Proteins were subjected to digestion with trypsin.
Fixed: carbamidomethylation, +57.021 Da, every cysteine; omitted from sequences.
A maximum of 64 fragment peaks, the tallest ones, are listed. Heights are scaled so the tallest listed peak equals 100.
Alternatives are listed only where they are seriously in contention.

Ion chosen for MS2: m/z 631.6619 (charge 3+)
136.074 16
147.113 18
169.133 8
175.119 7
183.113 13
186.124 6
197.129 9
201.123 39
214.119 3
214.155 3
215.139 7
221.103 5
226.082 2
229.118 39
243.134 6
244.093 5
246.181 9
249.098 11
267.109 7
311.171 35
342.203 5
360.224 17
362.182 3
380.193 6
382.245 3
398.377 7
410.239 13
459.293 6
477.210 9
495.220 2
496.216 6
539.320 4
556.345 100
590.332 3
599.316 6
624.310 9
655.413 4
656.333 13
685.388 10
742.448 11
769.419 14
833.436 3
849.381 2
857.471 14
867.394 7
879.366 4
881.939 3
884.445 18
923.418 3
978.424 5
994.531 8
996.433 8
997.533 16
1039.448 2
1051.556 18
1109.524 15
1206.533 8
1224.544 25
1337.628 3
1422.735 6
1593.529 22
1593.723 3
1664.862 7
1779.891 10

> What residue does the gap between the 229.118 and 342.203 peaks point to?
Observed difference: 113.085. Matching residue: leucine or isoleucine (L/I). Residue mass: 113.084.

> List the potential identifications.
IDLENEKGHDSVPVNVK, probability 99%

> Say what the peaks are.
147.113 y1
169.133 int. VP-CO
186.124 int. KG
197.129 int. VP
201.123 a2
214.119 int. VN
215.139 int. LE-CO
226.082 int. EN-H2O
229.118 b2
243.134 int. LE
244.093 int. EN
246.181 y2
311.171 int. PVN
342.203 b3
360.224 y3
410.239 int. VPVN
459.293 y4
539.320 y5-NH3
556.345 y5
590.332 y11²⁺
655.413 y6
742.448 y7
857.471 y8
881.939 y16-NH3²⁺
994.531 y9
1051.556 y10
1337.628 b12
1422.735 y13
1664.862 y15
1779.891 y16

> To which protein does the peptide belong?
non-specific serine/threonine protein kinase (A0A5K4ELN3), residues 2343 to 2359 (other genes whose proteins hold it: 1).

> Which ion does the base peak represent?
The peak at m/z 556.345 comes from y5, that is, the last 5 residues (PVNVK), charge 1+.